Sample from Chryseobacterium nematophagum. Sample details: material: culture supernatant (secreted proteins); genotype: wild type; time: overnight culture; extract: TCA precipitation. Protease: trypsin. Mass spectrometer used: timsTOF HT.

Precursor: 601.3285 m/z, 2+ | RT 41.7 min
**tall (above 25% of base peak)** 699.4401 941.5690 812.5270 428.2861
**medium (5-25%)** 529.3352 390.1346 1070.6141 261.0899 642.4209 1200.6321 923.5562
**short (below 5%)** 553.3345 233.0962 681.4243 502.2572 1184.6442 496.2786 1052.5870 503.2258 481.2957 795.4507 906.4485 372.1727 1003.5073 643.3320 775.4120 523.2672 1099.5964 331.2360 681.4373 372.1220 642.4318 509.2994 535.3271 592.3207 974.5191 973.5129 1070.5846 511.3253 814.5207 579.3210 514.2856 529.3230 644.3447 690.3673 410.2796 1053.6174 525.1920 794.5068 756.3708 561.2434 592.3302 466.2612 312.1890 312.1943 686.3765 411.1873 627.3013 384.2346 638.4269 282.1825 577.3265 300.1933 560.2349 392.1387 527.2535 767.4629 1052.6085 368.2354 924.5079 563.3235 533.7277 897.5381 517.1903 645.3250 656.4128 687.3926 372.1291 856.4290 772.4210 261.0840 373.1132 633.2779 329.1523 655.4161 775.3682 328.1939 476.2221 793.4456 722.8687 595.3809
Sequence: MEELGLTPLAK (prob. 99%)
Elemental formula: C53H92N12O17S; Calculated monoisotopic mass: 1200.6424 Da; Precursor error: +0.0 ppm; Matched intensity: 73%; Backbone bonds with an ion: 8 of 10
Assigned peaks: y7 (699.4401), y9 (941.5690), y8 (812.5270), y4 (428.2861), y5 (529.3352), b3 (390.1346), y10 (1070.6141), b2 (261.0899), y6 (642.4209), y9-H2O (923.5562), a2 (233.0962), y7-H2O (681.4243), b4 (503.2258), y3 (331.2360), b3-H2O (372.1220), precursor-H2O++ (592.3207), y5-H2O (511.3253), y4-H2O (410.2796), y8-H2O (794.5068), b7-H2O (756.3708), internal-LTP (312.1943), internal-PLA (282.1825), b5 (560.2349), y10-H2O (1052.6085)